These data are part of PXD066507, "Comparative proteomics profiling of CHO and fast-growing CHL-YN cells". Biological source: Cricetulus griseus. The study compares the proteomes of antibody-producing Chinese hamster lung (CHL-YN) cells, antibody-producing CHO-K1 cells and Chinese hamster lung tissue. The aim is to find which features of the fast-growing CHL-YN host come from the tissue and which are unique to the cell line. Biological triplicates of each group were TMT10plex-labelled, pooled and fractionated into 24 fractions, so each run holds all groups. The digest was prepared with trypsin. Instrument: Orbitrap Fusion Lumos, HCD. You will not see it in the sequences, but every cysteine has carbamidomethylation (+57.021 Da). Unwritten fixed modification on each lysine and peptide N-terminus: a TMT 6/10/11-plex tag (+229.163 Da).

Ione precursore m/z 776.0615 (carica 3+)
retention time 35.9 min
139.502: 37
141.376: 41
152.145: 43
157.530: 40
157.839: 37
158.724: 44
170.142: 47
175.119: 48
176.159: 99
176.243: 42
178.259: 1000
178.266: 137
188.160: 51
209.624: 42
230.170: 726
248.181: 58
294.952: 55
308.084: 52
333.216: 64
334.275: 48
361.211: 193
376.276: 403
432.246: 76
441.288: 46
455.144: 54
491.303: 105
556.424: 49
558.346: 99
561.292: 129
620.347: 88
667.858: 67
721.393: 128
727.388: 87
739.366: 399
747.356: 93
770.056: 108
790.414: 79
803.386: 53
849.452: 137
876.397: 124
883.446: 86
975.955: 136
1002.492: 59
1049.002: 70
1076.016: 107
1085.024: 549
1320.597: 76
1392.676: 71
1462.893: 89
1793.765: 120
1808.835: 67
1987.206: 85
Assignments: 376.276 y1 +K; 491.303 y2 +D; 620.347 y3 +E; 721.393 y4 +T; 849.452 y5 +Q; 790.414 y9(2+); 883.446 y11(2+) +GE; 361.211 b1 +M; 432.246 b2 +A; 561.292 b3 +E; 747.356 b5 +GE; 876.397 b6 +E; 739.366 b9(2+) +KED; 975.955 b13(2+); 333.216 a1; 770.056 prec-18(3+); 230.170 intact tag
Hits:
1. MAEGEEKEDQTEDK: 99%
Elemental formula: C88[13C]12H163N20[15N]3O37S; Error: +0.5 ppm; Order not fixed by the main ion series: G4-E5, K7-D9